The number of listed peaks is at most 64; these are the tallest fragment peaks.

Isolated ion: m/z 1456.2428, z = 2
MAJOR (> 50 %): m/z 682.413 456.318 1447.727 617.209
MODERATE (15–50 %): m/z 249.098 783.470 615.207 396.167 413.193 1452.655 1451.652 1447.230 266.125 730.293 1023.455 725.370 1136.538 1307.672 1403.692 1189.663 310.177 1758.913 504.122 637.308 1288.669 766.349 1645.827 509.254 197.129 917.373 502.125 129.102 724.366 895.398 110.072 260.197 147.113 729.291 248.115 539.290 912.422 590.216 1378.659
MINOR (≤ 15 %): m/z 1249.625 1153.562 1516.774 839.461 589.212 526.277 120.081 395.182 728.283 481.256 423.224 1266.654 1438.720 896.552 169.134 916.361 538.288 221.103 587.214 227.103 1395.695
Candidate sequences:
1. QHFIQEEQILEIDC[Carbamidomethyl]TMLTPEPVLK (0.99)
Theoretical neutral mass: 2910.4507 Da
Bonds covered: 14 of 23
Protein match: Glycine--tRNA ligase (GARS1, P41250)
Species: Homo sapiens
Measured neutral mass: 2910.471 Da
What each peak is:
  147.113 y1+
  260.197 y2+
  456.318 y4+
  682.413 y6+
  896.552 y8+
  1288.669 y11+
  1403.692 y12+
  1516.774 y13+
  1645.827 y14+
  1758.913 y15+
  266.125 b2+
  413.193 b3+
  526.277 b4+
  912.422 b7+
  1153.562 b9+
  1266.654 b10+
  1395.695 b11+
  129.102 y1-H2O+
  248.115 b2-H2O+
  249.098 b2-NH3+
  395.182 b3-H2O+
  396.167 b3-NH3+
  509.254 b4-NH3+
  637.308 b5-NH3+
  766.349 b6-NH3+
  895.398 b7-NH3+
  1023.455 b8-NH3+
  1136.538 b9-NH3+
  1249.625 b10-NH3+
  1378.659 b11-NH3+
  1447.230 prec-H2O++
  1447.727 prec-NH3++
  169.134 internal PV-CO
  197.129 internal PV
  227.103 internal PE
  423.224 internal PEPV
  110.072 imm H
  120.081 imm F

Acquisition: The biological material was derived from Homo sapiens. Protease: trypsin. Fragmented using HCD.